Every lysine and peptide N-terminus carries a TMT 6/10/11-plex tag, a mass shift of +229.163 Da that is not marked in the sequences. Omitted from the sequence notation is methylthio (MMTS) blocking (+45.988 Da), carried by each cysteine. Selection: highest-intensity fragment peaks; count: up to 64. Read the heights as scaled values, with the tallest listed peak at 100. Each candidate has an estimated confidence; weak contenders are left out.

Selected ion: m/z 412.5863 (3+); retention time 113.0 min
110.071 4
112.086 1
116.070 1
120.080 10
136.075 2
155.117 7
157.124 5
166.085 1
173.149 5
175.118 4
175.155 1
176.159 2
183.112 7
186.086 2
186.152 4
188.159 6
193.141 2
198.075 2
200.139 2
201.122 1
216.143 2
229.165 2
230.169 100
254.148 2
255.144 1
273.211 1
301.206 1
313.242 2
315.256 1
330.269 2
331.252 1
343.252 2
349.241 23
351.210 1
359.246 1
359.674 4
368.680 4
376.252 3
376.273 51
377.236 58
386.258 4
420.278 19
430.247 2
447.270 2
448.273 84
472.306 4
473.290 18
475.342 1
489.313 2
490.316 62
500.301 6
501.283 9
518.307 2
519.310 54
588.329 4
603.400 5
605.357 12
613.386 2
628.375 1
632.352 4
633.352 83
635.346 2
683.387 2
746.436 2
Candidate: FAANINK
Probability correct: 99%
Formula: C51[13C]8H96N12[15N]2O14
Calculated mass: 1234.7440 Da
Error: -5.6 ppm
Intensity explained: 82%
Backbone bonds with an ion: 6 of 6
Residues the ladder does not order: none
Assignments: 120.080: immonium F | 186.086: internal AN | 230.169: cleaved tag | 349.241: a1 | 359.246: y1-NH3 | 376.273: y1 | 377.236: b1 | 420.278: a2 | 448.273: b2 | 472.306: y2-H2O | 473.290: y2-NH3 | 490.316: y2 | 519.310: b3 | 603.400: y3 | 605.357: a4 | 633.352: b4 | 746.436: b5

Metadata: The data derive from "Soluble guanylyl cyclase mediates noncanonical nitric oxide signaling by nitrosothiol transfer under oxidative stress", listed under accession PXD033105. Species in the dataset: Mus musculus and Rattus norvegicus. Digestion enzyme: trypsin. The instrument was Q Exactive HF.